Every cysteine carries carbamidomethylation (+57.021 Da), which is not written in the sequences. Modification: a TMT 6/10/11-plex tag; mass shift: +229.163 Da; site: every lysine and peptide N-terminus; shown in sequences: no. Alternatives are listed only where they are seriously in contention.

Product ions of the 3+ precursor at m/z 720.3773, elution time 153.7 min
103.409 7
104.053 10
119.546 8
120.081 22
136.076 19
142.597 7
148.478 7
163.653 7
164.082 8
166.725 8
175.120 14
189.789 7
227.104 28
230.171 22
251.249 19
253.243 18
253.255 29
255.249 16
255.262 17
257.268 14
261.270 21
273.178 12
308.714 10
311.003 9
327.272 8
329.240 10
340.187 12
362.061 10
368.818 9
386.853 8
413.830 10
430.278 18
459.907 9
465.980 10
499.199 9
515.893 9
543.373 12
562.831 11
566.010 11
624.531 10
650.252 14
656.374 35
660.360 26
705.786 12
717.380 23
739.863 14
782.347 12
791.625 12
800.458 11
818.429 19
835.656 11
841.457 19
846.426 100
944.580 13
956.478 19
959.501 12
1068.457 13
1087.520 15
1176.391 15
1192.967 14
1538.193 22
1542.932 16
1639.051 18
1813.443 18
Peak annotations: 175.120 y1 | 430.278 y4 | 656.374 y6 | 841.457 y8 | 956.478 y9 | 1087.520 y10 | 329.240 b1 | 660.360 b4 | 717.380 b5 | 846.426 b6 | 959.501 b7 | 818.429 a6 | 340.187 int. PEI | 104.053 M immonium | 230.171 tag ion
Candidate: VAMEGELLMDNAPEIAAR, 90%
PTMs: only the fixed ones; Elemental formula: C89[13C]4H156N23[15N]O30S2; Calculated mass: 2158.0965 Da; Cleavages seen: 11 of 17; Protein match: Mitochondrial proton/calcium exchanger protein (MGAL_10B055056, A0A8B6GYG8); Position in protein: 520-537; Precursor neutral mass: 2158.110 Da

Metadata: Sampled organism(s): Mytilus galloprovincialis. Conditions of this sample: material: oocytes; multiplexed conditions: seawater control, DMSO 1.5 M, ethylene glycol 1.5 M, each cryoprotectant with flash freezing or monitored slow freezing; fraction: 3. Protease: trypsin. Instrument = LTQ Orbitrap Elite.